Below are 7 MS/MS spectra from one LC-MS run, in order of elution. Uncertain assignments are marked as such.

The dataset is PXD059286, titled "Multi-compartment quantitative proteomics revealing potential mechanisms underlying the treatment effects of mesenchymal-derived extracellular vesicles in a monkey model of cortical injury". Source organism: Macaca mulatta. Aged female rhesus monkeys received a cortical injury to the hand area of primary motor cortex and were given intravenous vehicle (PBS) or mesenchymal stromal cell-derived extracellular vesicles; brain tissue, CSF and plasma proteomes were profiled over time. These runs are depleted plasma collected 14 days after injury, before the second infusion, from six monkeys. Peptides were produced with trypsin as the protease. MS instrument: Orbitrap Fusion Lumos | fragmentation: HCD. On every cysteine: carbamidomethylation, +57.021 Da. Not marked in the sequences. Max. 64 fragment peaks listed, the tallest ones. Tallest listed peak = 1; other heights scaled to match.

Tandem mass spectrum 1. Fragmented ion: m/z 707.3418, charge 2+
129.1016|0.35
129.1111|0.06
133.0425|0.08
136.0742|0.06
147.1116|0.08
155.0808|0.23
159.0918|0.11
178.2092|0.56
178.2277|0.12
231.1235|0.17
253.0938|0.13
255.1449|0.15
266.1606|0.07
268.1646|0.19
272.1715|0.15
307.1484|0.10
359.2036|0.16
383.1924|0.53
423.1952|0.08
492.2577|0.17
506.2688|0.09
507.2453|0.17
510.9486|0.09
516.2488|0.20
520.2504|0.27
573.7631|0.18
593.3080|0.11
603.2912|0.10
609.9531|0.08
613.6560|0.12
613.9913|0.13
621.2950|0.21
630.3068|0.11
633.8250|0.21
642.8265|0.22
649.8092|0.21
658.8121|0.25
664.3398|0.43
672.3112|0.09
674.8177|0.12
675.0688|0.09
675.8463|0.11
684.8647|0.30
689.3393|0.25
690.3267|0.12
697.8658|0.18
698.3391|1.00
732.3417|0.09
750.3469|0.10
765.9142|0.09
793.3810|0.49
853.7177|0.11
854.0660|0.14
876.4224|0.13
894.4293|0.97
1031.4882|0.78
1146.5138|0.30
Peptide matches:
1. PGLDHTEASFSPR	99%
Modified residues: none
Bonds covered: 11 of 12
Protein: Inter-alpha-trypsin inhibitor heavy chain 4 (ITIH4, F7GAG4)
Position in protein: 637-649
Species: Macaca mulatta
Fragment assignments:
b2+: 155.08
int(DH): 253.09
y2-NH3+: 255.14
b3+: 268.16
y2+: 272.17
y3+: 359.20
b4+: 383.19
int(GLDH): 423.20
a5+: 492.26
y4+: 506.27
y9-H2O++: 507.25
y9++: 516.25
b5+: 520.25
y10++: 573.76
y5+: 593.31
b6-H2O+: 603.29
b6+: 621.30
y11++: 630.31
y12-H2O++: 649.81
y12++: 658.81
y6+: 664.34
prec-H2O++: 698.34
b7+: 750.35
y7+: 793.38
y8-H2O+: 876.42
y8+: 894.43
y9+: 1031.49
y10+: 1146.51

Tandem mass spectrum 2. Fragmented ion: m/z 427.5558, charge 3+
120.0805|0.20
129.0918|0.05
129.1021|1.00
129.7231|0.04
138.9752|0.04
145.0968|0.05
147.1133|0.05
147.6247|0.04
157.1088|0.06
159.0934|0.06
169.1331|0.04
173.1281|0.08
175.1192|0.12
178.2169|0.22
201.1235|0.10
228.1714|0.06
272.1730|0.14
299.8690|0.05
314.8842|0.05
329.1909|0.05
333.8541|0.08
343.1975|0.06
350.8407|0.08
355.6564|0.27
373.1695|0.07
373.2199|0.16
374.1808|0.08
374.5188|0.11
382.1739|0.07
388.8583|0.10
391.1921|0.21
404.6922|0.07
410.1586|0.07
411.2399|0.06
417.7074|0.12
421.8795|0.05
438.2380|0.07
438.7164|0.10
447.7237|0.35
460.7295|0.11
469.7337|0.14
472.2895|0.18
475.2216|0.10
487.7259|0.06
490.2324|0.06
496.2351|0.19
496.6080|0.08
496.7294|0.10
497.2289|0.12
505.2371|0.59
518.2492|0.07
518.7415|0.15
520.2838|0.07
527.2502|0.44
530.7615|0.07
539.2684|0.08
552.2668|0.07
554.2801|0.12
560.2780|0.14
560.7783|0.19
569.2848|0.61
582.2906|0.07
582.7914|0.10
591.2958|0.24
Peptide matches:
1. VKDISEVVTPR + a calcium ion in place of two protons (+37.947 Da) (site open)	90%
Fragment assignments:
y1-H2O+: 157.11
y1+: 175.12
b2+: 228.17
y2+: 272.17
b3+: 343.20
b6++: 355.66
y3+: 373.22
prec-NH3+++: 421.88
y8-H2O++: 460.73
y8++: 469.73
y4+: 472.29
b9-NH3++: 496.73
b9-NH3++ M+1: 497.23
y9-H2O++: 518.25
y9-NH3++: 518.74
y9++: 527.25
y10-H2O++: 582.29
y10-H2O++ M+1: 582.79
y10++: 591.30

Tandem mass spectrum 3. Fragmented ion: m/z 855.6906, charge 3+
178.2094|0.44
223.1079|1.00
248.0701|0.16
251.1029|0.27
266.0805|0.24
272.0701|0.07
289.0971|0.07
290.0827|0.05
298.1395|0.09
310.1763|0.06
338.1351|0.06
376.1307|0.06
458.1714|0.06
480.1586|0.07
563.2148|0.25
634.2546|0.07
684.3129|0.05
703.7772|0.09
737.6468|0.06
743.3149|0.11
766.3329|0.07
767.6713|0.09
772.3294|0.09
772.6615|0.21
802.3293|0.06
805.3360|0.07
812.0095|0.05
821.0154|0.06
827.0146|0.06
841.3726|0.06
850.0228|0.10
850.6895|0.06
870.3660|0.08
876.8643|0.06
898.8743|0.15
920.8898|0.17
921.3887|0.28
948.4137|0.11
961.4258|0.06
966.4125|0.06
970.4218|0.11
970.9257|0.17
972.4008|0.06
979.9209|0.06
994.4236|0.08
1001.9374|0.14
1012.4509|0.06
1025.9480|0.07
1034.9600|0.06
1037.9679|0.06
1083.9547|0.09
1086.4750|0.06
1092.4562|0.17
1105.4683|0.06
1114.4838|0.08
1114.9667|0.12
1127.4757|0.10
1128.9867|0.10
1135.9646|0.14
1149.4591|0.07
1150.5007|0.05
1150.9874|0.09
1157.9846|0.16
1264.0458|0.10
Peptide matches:
1. SYSCQVTHEGSTVEKTVAPAECS, carrying a calcium ion in place of two protons (+37.947 Da) at an undetermined site	40%
Fragment assignments:
a2+: 223.11
y2-H2O+: 248.07
b2+: 251.10
y2+: 266.08
int(EC-H2O): 272.07
int(CQ): 289.10
int(EC): 290.08
int(PAE): 298.14
b3+: 338.14
int(SCQ): 376.13
int(PAEC): 458.17
b4-H2O+: 480.16
y5+: 563.21
y6+: 634.25
y20+++: 743.31
y21+++: 772.33
y21+++ M+1: 772.66
prec-NH3+++: 850.02
y16++: 870.37
y17++: 920.89
y17++ M+1: 921.39
y18-H2O++: 961.43
b17++: 966.41
y18++: 970.42
y18++ M+1: 970.93
b18++: 1001.94
y19-NH3++: 1025.95
y20-H2O++: 1105.47
b10+: 1149.46
b21++: 1150.50
y21++: 1157.98

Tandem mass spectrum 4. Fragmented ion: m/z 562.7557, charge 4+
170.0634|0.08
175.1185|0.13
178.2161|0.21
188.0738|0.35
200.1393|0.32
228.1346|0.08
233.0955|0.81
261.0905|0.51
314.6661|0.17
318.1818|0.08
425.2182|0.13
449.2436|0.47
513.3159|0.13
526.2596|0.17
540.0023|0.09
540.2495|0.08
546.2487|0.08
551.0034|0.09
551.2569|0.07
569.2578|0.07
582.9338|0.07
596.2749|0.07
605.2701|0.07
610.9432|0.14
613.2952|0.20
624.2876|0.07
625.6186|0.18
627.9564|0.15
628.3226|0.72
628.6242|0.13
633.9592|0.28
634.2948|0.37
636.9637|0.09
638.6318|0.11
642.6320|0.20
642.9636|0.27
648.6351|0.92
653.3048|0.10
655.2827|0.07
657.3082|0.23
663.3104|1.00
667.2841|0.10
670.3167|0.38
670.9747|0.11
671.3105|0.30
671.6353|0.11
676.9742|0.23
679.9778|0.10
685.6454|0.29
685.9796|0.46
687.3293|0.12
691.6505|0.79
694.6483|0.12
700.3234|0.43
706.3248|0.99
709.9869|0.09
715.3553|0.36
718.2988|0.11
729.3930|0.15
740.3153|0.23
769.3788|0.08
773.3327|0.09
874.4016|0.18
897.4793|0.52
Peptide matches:
1. MELERPGGNEVTQVGSTSYR + a calcium ion in place of two protons (+37.947 Da) (site open)	90%
Fragment assignments:
y1+: 175.12
a2+: 233.10
b2+: 261.09
y3+: 425.22
y4+: 526.26
y5-NH3+: 596.27
y5+: 613.30
y17+++: 625.62
y18+++: 663.31
b12-H2O++: 667.28
y6+: 670.32
y19+++: 706.32
b13++: 740.32
y7+: 769.38

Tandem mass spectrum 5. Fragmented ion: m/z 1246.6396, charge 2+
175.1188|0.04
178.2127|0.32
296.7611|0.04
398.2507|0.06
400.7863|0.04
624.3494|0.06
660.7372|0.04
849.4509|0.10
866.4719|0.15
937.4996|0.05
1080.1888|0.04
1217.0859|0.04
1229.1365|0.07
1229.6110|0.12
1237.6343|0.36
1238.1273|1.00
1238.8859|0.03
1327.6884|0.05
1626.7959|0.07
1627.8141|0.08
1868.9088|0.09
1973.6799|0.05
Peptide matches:
1. QLRPEHFQEVGYAAPPSP[Oxidation]PLSR	10%
2. QLRPEHFQEVGYAAPPSPP[Oxidation]LSR	10%
3. QLRPEHFQEVGYAAPP[Oxidation]SPPLSR	10%
4. QLRPEHFQEVGYAAP[Oxidation]PSPPLSR	10%
Fragment assignments for the leading candidate:
y1+: 175.12
b3+: 398.25
b5+: 624.35
y8-NH3+: 849.45
y8+: 866.47
y9+: 937.50
prec-H2O++: 1237.63
prec-NH3++: 1238.13
y13+: 1327.69
b14+: 1626.80
y17+: 1868.91

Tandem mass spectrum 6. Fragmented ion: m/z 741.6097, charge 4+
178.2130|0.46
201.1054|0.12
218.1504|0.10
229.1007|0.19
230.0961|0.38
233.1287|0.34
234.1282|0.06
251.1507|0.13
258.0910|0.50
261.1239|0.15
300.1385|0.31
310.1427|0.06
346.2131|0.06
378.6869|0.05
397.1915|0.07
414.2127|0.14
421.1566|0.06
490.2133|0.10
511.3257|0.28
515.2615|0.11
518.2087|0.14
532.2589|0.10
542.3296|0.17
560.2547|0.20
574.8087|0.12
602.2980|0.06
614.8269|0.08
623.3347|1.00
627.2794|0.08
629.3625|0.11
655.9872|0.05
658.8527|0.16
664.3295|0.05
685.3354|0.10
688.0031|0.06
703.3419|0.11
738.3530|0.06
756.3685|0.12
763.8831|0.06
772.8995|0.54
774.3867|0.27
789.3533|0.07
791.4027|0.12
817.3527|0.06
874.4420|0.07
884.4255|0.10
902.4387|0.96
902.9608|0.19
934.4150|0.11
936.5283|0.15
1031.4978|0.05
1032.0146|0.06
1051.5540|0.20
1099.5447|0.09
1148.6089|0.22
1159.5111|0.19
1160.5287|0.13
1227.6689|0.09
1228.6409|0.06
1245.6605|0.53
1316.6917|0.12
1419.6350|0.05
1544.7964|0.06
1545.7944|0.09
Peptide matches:
1. IHYTSTAQPCPYPMAPPN[Deamidated]GHLSPVQAK	99%
Modified residues: deamidation on N18
Bonds covered: 18 of 26
Fragment assignments:
int(PM-CO): 201.11
y2+: 218.15
int(PM): 229.10
int(PC-CO): 230.10
int(PY-CO): 233.13
b2+: 251.15
int(PC): 258.09
int(PY): 261.12
int(PMA): 300.14
int(PPN[Deamidated]): 310.14
y3+: 346.21
b7-H2O++: 378.69
int(PMAP): 397.19
b3+: 414.21
int(CPY): 421.16
b4+: 515.26
int(PCPY): 518.21
y5+: 542.33
int(PYPMA): 560.25
y11++: 574.81
b5+: 602.30
y12-NH3++: 614.83
y12++: 623.33
y6+: 629.36
y13++: 658.85
b6-H2O+: 685.34
y19+++: 688.00
b6+: 703.34
b7-H2O+: 756.37
y15++: 772.90
b7+: 774.39
a8+: 874.44
b8-H2O+: 884.43
b8+: 902.44
y17++: 902.96
y9+: 936.53
y19++: 1031.50
y10+: 1051.55
y11+: 1148.61
y12-NH3+: 1228.64
y12+: 1245.66
y13+: 1316.69
b12+: 1419.64
y15+: 1544.80
y15+ M+1: 1545.79

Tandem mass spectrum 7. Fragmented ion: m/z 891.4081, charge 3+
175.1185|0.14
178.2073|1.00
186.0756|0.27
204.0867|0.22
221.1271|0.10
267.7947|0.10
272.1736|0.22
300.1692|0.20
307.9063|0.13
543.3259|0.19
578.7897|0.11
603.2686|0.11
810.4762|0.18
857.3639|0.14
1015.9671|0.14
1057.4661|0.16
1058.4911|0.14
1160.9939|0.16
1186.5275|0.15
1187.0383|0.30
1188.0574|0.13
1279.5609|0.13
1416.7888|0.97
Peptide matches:
1. IWLDDVRCLGEEQSLEQCQHR isolated at M+1	60%
2. IWLDDVRCLGEEQ[Deamidated]SLEQCQHR	25%
Fragment assignments for the leading candidate:
y1+: 175.12
a2+: 272.17
b2+: 300.17
y6+: 857.36
y8+: 1057.47
b8+: 1058.49
y19++: 1186.53
y19++ M+1: 1187.04
y20++: 1279.56